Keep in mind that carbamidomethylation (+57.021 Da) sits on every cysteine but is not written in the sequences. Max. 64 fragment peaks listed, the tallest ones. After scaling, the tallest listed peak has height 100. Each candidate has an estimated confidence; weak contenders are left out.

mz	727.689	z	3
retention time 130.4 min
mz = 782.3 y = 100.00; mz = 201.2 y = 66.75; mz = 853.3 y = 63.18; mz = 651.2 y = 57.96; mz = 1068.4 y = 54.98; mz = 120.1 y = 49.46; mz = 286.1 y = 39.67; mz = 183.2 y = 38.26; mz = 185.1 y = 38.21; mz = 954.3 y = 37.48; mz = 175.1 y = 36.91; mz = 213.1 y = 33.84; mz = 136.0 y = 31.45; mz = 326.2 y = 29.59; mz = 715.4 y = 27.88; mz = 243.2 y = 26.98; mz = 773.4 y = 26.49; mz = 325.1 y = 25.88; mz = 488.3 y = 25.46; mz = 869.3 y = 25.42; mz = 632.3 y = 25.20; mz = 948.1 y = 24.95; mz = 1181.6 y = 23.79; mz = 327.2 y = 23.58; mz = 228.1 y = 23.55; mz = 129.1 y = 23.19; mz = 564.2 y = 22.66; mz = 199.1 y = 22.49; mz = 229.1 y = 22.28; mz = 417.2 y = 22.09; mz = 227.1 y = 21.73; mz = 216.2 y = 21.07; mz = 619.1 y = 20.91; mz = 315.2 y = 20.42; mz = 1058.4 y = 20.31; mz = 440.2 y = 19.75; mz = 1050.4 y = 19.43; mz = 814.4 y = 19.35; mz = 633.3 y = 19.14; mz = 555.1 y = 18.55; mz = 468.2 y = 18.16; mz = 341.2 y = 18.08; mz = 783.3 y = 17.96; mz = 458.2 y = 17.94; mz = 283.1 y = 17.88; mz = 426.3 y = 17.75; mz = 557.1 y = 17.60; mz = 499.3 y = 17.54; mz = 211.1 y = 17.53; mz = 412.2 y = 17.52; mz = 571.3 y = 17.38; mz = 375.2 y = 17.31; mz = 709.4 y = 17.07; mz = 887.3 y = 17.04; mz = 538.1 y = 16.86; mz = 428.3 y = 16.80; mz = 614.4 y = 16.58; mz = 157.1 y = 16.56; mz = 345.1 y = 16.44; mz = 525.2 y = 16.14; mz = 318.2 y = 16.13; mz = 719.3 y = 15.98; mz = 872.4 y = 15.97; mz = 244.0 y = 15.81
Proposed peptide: EVNDDLNSIINTAMSFVE(+14.02)R
Confidence: 0.90
Also possible: none
Chemical formula: C92H149N25O34S | Share of listed intensity explained: 45% | Bonds covered: 12 of 18 | Protein: Uncharacterized protein (SPN3US_0013, G5DEA6) | Organism: Salmonella phage | Precursor neutral mass: 2180.045 Da
Peaks accounted for: 120.1 is immonium F | 175.1 is y1+ | 201.2 is a2+ | 211.1 is b2-H2O+ | 318.2 is y2+ | 325.1 is b3-H2O+ | 326.2 is y5++ | 417.2 is y3+ | 458.2 is b4+ | 555.1 is b5-H2O+ | 557.1 is b10++ | 564.2 is y4+ | 614.4 is b11++ | 651.2 is y5+ | 782.3 is y6+ | 853.3 is y7+ | 869.3 is b8-H2O+ | 887.3 is b8+ | 954.3 is y8+ | 1050.4 is y9-H2O+ | 1068.4 is y9+ | 1181.6 is y10+

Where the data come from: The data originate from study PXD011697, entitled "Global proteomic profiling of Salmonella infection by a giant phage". The specimen is from Salmonella phage SPN3US. The sample: material: cells; medium: M9CA medium with glucose. The digesting enzyme was trypsin. Data acquired on Orbitrap Fusion Lumos. Fragments were measured at unit resolution, so match them within 0.5 m/z.